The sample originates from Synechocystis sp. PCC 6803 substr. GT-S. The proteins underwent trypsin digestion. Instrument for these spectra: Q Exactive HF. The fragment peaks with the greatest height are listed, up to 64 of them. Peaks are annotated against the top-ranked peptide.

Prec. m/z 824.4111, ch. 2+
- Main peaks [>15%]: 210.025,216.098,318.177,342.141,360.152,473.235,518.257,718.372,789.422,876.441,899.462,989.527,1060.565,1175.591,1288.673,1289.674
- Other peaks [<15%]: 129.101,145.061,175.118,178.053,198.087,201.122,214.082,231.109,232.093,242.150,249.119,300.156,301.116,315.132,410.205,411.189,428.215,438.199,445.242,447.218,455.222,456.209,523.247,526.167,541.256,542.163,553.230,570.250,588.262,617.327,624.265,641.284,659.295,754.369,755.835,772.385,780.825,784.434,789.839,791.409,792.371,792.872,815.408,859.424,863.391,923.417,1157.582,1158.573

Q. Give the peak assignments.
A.
318.177 y3 +GNK
447.218 y4 +E
518.257 y5 +A
617.327 y6 +V
718.372 y7 +T
876.441 y9 +SA
989.527 y10 +L
1060.565 y11 +A
1175.591 y12 +D
1288.673 y13 +L
145.061 b2 +SG
232.093 b3 +S
360.152 b4 +Q
473.235 b5 +L
588.262 b6 +D
659.295 b7 +A
772.385 b8 +L
129.101 y1-H2O
1157.582 y12-H2O
1158.573 y12-NH3
214.082 b3-H2O
342.141 b4-H2O
455.222 b5-H2O
456.209 b5-NH3
570.250 b6-H2O
641.284 b7-H2O
754.369 b8-H2O
445.242 a5
815.408 precursor-H2O++
198.087 int(SQ-H2O)
201.122 int(LS)
216.098 int(SQ)
242.150 int(QL)
300.156 int(LDA)
301.116 int(EGN)
428.215 int(QLDA)
1289.674 y13 13C

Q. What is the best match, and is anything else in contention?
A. SGSQLDALSATVAEGNK (0.99)

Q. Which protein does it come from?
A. C-phycocyanin beta subunit (cpcB, Q54714), residues 20 to 36.